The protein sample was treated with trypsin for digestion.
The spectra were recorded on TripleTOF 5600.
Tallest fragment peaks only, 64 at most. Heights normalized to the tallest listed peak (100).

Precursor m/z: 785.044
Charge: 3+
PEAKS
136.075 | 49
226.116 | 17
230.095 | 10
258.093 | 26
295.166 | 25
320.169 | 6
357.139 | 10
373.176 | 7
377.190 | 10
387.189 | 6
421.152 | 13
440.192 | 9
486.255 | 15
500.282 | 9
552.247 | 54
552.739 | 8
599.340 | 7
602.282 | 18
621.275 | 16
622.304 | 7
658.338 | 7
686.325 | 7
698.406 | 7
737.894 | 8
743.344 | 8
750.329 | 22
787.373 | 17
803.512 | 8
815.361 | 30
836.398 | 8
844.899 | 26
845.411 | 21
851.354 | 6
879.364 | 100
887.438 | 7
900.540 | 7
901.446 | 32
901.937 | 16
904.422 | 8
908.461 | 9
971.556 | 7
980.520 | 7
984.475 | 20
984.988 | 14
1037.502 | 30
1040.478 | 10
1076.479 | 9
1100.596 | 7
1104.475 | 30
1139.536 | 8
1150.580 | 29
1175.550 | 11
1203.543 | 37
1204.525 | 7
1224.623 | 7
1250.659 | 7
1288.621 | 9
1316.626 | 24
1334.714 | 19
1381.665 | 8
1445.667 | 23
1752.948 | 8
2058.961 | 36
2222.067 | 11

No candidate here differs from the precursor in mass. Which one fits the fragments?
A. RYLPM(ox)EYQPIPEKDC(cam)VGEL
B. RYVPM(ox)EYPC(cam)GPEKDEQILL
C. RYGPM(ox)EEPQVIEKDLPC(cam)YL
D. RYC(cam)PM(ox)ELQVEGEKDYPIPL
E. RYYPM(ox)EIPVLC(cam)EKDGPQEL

Select C (RYGPM(ox)EEPQVIEKDLPC(cam)YL). A count of matched b and y ions gives 2 for A, 2 for B, 23 for C, 2 for D and 4 for E.

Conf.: very strong
Annotation:
295.166,y2
552.247,y4
908.461,y7
1037.502,y8
1150.580,y9
737.894,y12^2
320.169,b2
377.190,b3
621.275,b5
750.329,b6
879.364,b7
440.192,b7^2
1104.475,b9
552.739,b9^2
1203.543,b10
602.282,b10^2
1316.626,b11
1445.667,b12
787.373,b13^2
844.899,b14^2
901.446,b15^2
2058.961,b17
2222.067,b18
686.325,b6-64
815.361,b7-64
1040.478,b9-64
1381.665,b12-64
836.398,b14-17^2
1076.479,a9
1175.550,a10
226.116,internal PQ
421.152,internal PC(cam)Y
486.255,internal IEKD
136.075,immonium Y